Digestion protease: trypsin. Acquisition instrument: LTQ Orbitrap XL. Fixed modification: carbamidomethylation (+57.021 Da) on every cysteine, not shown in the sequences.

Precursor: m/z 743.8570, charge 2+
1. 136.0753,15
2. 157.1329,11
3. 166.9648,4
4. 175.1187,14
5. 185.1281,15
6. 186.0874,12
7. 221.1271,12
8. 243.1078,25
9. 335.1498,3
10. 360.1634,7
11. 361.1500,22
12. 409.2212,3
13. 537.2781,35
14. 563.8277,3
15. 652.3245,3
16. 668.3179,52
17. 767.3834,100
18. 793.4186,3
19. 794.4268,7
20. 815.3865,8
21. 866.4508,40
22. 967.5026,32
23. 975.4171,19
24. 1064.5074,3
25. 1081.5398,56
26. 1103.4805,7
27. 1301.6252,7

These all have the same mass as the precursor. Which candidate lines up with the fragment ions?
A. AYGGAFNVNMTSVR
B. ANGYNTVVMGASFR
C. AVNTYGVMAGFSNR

The answer is B, ANGYNTVVMGASFR.

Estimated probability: 99%
Ion assignments:
y1: 175.1187
y3: 409.2212
y5: 537.2781
y6: 668.3179
y7: 767.3834
y8: 866.4508
y9: 967.5026
y10: 1081.5398
y12: 1301.6252
b2: 186.0874
b3: 243.1078
y10-NH3: 1064.5074
imm Y: 136.0753